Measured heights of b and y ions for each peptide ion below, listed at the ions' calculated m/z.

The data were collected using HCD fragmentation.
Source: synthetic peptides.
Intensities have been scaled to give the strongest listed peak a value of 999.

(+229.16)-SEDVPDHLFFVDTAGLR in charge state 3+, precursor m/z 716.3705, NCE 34
505.24|999 "b7++"
1025.54|609 "y9+"
872.42|569 "b6+"
561.27|400 "b3+"
561.79|350 "b8++"
878.47|350 "y8+"
660.34|330 "b4+"
517.31|240 "y5+"
731.40|180 "y7+"
635.32|170 "b9++"
1138.63|170 "y10+"
632.34|150 "y6+"
638.35|60 "y11++"
708.85|60 "b10++"
793.92|60 "y14++"
175.12|50 "y1+"
1009.48|50 "b7+"
744.39|40 "y13++"
416.26|30 "y4+"
815.90|30 "b12++"
345.22|20 "y3+"
446.24|20 "b2+"
758.39|20 "b11++"
317.20|10 "b1+"
695.86|10 "y12++"
757.39|10 "b5+"
1275.68|10 "y11+"

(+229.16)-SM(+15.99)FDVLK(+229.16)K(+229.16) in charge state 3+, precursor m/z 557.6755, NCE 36
473.35|999 "y4++"
376.28|280 "y1+"
604.39|170 "y6++"
317.20|140 "b1+"
423.81|110 "y3++"
726.33|110 "b4+"
530.86|100 "y5++"
367.27|70 "y2++"
733.53|70 "y2+"
648.38|60 "b7++"
846.62|60 "y3+"
677.91|40 "y7++"
464.24|30 "b2+"
825.40|30 "b5+"
945.69|20 "y4+"
1060.71|20 "y5+"
611.31|10 "b3+"

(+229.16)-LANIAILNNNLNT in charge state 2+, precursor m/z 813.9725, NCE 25
825.54|999 "b6+"
938.62|532 "b7+"
712.46|500 "b5+"
234.11|174 "y2+"
1052.67|174 "b8+"
1393.84|141 "b11+"
1280.75|130 "b10+"
802.41|98 "y7+"
1166.71|98 "b9+"
528.33|65 "b3+"
347.19|54 "y3+"
414.29|43 "b2+"
343.25|33 "b1+"
689.32|33 "y6+"
461.24|22 "y4+"
915.49|22 "y8+"
575.28|11 "y5+"

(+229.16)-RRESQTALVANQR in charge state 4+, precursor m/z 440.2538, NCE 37
488.26|999 "y4+"
529.80|859 "b7++"
586.34|450 "b8++"
587.33|440 "y5+"
494.28|350 "b6++"
417.22|340 "y3+"
329.86|190 "b6+++"
175.12|170 "y1+"
353.54|130 "b7+++"
700.41|120 "y6+"
303.18|110 "y2+"
443.76|80 "b5++"
271.69|70 "b2++"
296.17|70 "b5+++"
379.73|50 "b4++"
635.88|30 "b9++"
253.49|20 "b4+++"
671.39|20 "b10++"
771.45|20 "y7+"
1058.59|20 "b7+"
336.21|10 "b3++"
386.27|10 "b1+"

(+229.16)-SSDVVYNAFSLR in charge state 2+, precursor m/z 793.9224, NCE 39
519.26|999 "b3+"
717.40|777 "b5+"
175.12|629 "y1+"
618.33|555 "b4+"
1068.58|234 "y9+"
880.46|197 "b6+"
317.20|185 "b1+"
994.50|136 "b7+"
870.45|123 "y7+"
404.23|111 "b2+"
969.52|99 "y8+"
288.20|86 "y2+"
593.34|86 "y5+"
1065.54|86 "b8+"
375.24|74 "y3+"
707.38|74 "y6+"
522.30|62 "y4+"
1270.64|49 "y11+"
1183.61|25 "y10+"
1212.61|12 "b9+"

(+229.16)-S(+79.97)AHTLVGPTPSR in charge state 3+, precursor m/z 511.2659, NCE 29
614.33|999 "y6+"
353.66|559 "b4++"
713.39|549 "y7+"
410.20|380 "b5++"
557.30|360 "y5+"
303.14|230 "b3++"
459.74|220 "b6++"
488.25|140 "b7++"
279.16|120 "y5++"
826.48|110 "y8+"
359.20|90 "y3+"
460.25|90 "y4+"
175.12|80 "y1+"
605.26|80 "b3+"
927.53|50 "y9+"
397.17|30 "b1+"
307.67|20 "y6++"
357.20|20 "y7++"
464.27|10 "y9++"
532.80|10 "y10++"
975.49|10 "b7+"

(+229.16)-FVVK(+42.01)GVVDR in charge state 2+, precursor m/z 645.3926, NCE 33
175.12|999 "y1+"
377.24|310 "b1+"
476.31|190 "b2+"
575.38|120 "b3+"
1115.67|100 "b8+"
401.75|90 "b5++"
745.48|80 "b4+"
913.55|80 "y8+"
545.30|70 "y5+"
802.50|70 "b5+"
373.24|60 "b4++"
814.48|60 "y7+"
901.57|60 "b6+"
715.41|50 "y6+"
290.15|40 "y2+"
389.21|30 "y3+"
1000.64|30 "b7+"
451.29|20 "b6++"

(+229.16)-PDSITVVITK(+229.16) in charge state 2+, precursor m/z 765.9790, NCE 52
442.25|999 "b2+"
529.28|519 "b3+"
743.41|280 "b5+"
642.37|220 "b4+"
376.28|180 "y1+"
477.32|150 "y2+"
842.48|60 "b6+"
590.41|50 "y3+"
689.48|30 "y4+"
327.22|20 "b1+"
941.55|20 "b7+"

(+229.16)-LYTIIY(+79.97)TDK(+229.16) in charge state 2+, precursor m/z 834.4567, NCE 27
376.28|999 "y1+"
343.25|470 "b1+"
506.32|360 "b2+"
1292.64|320 "b8+"
607.37|310 "b3+"
720.45|280 "b4+"
948.46|250 "y5+"
1325.66|170 "y8+"
1162.60|160 "y7+"
1061.55|150 "y6+"
592.35|100 "y3+"
491.30|70 "y2+"
1076.56|30 "b6+"
663.33|20 "y8++"
1177.61|20 "b7+"

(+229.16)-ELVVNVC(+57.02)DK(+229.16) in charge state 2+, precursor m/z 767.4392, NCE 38
376.28|999 "y1+"
359.21|909 "b1+"
472.30|899 "b2+"
571.37|849 "b3+"
670.43|370 "b4+"
651.33|360 "y3+"
784.48|320 "b5+"
864.44|280 "y5+"
963.51|250 "y6+"
750.40|160 "y4+"
491.30|150 "y2+"
883.55|110 "b6+"
1062.58|100 "y7+"
1158.60|90 "b8+"
1175.67|80 "y8+"
1043.58|20 "b7+"

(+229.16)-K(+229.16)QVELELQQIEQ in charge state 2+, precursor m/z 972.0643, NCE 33
777.97|999 "b9++"
713.94|769 "b8++"
593.37|470 "b6++"
649.91|360 "b7++"
834.51|210 "b10++"
899.03|170 "b11++"
1185.72|140 "b6+"
147.08|110 "y1+"
1298.81|90 "b7+"
943.60|70 "b4+"
1426.87|70 "b8+"
276.12|60 "y2+"
587.43|60 "b1+"
814.56|50 "b3+"
1056.68|50 "b5+"
715.49|40 "b2+"
389.20|30 "y3+"
517.26|30 "y4+"
1554.93|30 "b9+"
645.32|10 "y5+"

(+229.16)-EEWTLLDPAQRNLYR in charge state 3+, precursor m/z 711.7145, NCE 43
509.28|999 "y8++"
175.12|629 "y1+"
488.26|430 "b2+"
359.21|330 "b1+"
775.38|180 "b4+"
674.33|160 "b3+"
338.18|90 "y2+"
565.31|90 "y4+"
888.47|70 "b5+"
1001.55|60 "b6+"
1116.58|60 "b7+"
451.27|50 "y3+"
460.76|40 "y7++"
361.21|30 "y5++"
425.24|30 "y6++"
1017.56|20 "y8+"

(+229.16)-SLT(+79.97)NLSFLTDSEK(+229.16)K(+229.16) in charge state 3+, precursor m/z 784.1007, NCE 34
475.31|999 "y4++"
870.50|390 "y11++"
376.28|340 "y1+"
756.94|320 "y9++"
317.20|180 "b1+"
367.27|180 "y2++"
430.29|170 "b2+"
639.89|160 "y7++"
713.42|150 "y8++"
583.35|140 "y6++"
813.48|140 "y10++"
1064.64|110 "y5+"
1165.68|110 "y6+"
532.82|90 "y5++"
949.61|70 "y4+"
733.53|50 "y2+"
838.43|40 "b5+"
1401.69|40 "b10+"